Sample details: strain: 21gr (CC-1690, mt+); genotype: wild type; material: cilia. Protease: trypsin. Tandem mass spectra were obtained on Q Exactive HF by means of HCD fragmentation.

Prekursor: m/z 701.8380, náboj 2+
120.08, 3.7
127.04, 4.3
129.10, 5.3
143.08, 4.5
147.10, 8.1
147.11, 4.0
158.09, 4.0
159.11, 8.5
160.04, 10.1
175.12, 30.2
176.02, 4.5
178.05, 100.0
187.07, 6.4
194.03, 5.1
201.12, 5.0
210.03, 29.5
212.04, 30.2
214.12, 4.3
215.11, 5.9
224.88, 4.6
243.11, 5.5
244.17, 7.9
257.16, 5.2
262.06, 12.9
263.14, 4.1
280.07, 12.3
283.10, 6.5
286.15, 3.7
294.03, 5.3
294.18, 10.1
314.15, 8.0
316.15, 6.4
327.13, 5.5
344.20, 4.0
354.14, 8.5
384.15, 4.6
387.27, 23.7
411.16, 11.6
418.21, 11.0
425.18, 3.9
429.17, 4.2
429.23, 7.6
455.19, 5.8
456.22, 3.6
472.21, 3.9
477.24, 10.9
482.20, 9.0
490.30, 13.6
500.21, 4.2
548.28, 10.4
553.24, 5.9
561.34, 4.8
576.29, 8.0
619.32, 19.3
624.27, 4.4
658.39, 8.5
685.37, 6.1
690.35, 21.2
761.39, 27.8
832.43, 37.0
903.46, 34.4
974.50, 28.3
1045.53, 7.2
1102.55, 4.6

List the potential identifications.
1. GEGGGAAAAAAAAGTSGR (confidence 99%)

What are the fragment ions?
175.12 [y1], 477.24 [y5], 548.28 [y6], 619.32 [y7], 690.35 [y8], 761.39 [y9], 832.43 [y10], 903.46 [y11], 974.50 [y12], 1045.53 [y13], 1102.55 [y14], 187.07 [b2], 429.17 [b6], 500.21 [b7], 158.09 [y1-NH3], 215.11 [y2-NH3], 283.10 [b4-H2O], 411.16 [b6-H2O], 482.20 [b7-H2O], 553.24 [b8-H2O], 624.27 [b9-H2O], 472.21 [a7], 143.08 [AA internal], 214.12 [AAA internal], 243.11 [GGGA internal]

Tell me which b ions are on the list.
b2, b6 and b7.

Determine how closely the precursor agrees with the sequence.
+1.3 ppm, based on a calculated m/z of 701.8371.

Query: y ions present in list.
y1, y5, y6, y7, y8, y9, y10, y11, y12, y13 and y14.